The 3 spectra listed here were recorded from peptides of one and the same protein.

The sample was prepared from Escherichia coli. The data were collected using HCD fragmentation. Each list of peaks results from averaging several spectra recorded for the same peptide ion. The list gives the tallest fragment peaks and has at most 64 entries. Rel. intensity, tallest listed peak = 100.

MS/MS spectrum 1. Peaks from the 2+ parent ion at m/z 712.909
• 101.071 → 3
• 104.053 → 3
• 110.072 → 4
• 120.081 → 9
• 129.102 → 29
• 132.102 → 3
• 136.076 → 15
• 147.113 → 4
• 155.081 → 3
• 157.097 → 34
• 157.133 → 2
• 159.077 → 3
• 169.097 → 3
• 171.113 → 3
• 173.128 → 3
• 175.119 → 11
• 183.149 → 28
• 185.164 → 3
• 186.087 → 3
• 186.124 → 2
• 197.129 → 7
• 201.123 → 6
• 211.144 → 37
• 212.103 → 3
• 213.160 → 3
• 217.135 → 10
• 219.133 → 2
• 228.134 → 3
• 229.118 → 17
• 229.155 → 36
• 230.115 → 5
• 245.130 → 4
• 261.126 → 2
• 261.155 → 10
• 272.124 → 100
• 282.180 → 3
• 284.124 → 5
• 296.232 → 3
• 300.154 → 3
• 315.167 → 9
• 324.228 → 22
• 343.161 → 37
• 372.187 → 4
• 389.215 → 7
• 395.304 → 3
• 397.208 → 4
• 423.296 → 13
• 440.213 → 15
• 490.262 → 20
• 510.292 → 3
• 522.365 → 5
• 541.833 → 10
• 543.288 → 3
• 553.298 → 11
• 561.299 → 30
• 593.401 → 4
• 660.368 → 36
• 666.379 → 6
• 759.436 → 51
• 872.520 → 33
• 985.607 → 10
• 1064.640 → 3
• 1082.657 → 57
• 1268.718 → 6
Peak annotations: 147.113: y1 +K; 261.155: y3 +GG; 389.215: y4 +Q; 490.262: y5 +T; 561.299: y6 +A; 660.368: y7 +V; 759.436: y8 +V; 872.520: y9 +I; 985.607: y10 +L; 1082.657: y11 +P; 541.833: y11^2+; 1268.718: y13 +DA; 157.097: b1 +(+43.01)-L; 272.124: b2 +D; 343.161: b3 +A; 440.213: b4 +P; 553.298: b5 +L; 666.379: b6 +I; 186.124: y2-18; 372.187: y4-17; 543.288: y6-18; 1064.640: y11-18; 129.102: a1; 315.167: a3; 169.097: internal AP; 171.113: internal VA; 183.149: internal PL-28; 185.164: internal IV-28; 186.087: internal QG; 211.144: internal PL; 212.103: internal TQ-18; 213.160: internal IV; 230.115: internal TQ; 282.180: internal APL; 284.124: internal DAP; 324.228: internal PLI; 397.208: internal DAPL; 423.296: internal PLIV; 522.365: internal PLIVV; 593.401: internal PLIVVA; 101.071: immonium Q
Leading candidate: (+43.01)-LDAPLIVVATQGGK
Match confidence: 0.99

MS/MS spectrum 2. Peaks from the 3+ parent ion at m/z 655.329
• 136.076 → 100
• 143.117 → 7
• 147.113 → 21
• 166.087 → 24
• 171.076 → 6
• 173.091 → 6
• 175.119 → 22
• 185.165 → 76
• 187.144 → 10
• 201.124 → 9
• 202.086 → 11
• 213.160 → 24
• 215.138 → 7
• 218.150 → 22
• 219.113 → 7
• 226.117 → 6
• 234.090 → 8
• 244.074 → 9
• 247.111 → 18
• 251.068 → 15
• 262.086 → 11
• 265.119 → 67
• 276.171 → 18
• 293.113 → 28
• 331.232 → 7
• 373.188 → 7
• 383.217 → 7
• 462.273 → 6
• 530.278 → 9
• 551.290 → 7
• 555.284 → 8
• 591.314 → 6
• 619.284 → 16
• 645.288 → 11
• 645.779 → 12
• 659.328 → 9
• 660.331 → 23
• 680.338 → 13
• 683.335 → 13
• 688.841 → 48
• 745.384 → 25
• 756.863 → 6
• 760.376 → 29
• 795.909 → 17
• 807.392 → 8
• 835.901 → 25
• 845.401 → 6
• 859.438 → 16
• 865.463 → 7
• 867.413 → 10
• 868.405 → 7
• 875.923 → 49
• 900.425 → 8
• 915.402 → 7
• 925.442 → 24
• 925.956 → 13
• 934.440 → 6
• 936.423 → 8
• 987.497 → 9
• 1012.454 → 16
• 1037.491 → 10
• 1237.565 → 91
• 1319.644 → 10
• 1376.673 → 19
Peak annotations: 147.113: y1 +K; 218.150: y2 +A; 331.232: y3 +L; 462.273: y4 +M; 591.314: y5 +E; 807.392: y7 +SE; 936.423: y8 +E; 1037.491: y9 +T; 925.956: y16^2+; 213.160: b2 +IV; 373.188: b3 +C(+57.02); 201.124: y2-17; 680.338: y12-18^2+; 867.413: y15-18^2+; 900.425: b16-18^2+; 185.165: a2
Leading candidate: IVC(+57.02)TIGPK(+58.01)TESEEMLAK
Match confidence: 0.99

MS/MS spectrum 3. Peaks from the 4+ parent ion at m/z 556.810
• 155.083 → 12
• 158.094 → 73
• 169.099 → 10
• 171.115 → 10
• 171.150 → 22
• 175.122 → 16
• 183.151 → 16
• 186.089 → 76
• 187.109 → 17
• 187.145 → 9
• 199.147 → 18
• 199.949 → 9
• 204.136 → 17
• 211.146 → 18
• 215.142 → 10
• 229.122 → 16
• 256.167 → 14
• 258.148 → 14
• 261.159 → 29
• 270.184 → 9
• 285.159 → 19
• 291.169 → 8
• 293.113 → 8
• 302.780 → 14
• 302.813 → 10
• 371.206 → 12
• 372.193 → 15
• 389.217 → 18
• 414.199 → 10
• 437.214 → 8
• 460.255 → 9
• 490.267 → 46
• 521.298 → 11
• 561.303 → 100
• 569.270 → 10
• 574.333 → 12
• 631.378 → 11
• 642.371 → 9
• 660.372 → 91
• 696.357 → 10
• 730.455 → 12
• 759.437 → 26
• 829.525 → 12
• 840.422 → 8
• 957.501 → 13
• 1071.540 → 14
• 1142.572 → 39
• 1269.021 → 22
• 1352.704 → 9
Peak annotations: 204.136: y2 +GK; 261.159: y3 +G; 389.217: y4 +Q; 490.267: y5 +T; 561.303: y6 +A; 660.372: y7 +V; 759.437: y8 +V; 186.089: b2 +(+57.02)-GA; 285.159: b3 +V; 414.199: b4 +E; 1071.540: b10; 1142.572: b11 +A; 1352.704: b13 +PL; 187.109: y2-17; 371.206: y4-18; 372.193: y4-17; 642.371: y7-18; 158.094: a2; 169.099: internal AP; 171.115: internal AV; 171.150: internal VV-28; 183.151: internal PL-28; 199.147: internal VV; 211.146: internal PL; 229.122: internal VE; 258.148: internal EK; 270.184: internal VVA
Leading candidate: (+57.02)-GAVETAEKLDAPLIVVATQGGK
Match confidence: 0.99

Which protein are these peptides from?
Pyruvate kinase I (pykF, P0AD61).

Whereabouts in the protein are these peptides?
IVCTIGPKTESEEMLAK (6-22), GAVETAEKLDAPLIVVATQGGK (361-382), LDAPLIVVATQGGK (369-382).

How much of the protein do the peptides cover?
Covered residues: 39/470 (8%).